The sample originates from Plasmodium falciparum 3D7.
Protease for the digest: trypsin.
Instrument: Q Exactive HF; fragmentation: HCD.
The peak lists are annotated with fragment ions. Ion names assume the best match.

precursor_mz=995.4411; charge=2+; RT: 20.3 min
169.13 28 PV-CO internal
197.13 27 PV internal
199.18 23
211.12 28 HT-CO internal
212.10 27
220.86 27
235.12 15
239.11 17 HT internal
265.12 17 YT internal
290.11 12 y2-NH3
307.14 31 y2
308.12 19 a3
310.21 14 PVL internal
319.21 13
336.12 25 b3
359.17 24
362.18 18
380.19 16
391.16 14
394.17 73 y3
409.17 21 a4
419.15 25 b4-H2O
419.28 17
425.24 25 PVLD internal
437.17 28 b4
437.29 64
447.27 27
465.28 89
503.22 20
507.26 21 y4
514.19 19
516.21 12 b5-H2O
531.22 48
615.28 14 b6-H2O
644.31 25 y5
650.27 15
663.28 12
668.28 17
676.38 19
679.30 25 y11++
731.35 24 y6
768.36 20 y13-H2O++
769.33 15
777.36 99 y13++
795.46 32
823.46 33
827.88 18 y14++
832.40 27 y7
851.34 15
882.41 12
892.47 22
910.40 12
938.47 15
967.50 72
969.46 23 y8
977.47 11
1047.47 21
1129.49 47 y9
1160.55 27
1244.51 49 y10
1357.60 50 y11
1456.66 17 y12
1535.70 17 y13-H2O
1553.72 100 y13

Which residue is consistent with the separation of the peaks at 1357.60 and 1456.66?
Difference 99.06, in line with valine (V) (residue mass 99.07).

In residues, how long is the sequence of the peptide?
Its length is 17 residues.

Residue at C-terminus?
K = lysine.

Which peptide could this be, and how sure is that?
N[+0.9840]GYTPVLDC[+57.0215]HTSHISC[+57.0215]K
Assignment confidence: confident, 98%

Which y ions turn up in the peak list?
y2, y3, y4, y5, y6, y7, y8, y9, y10, y11, y12, y13 and y14.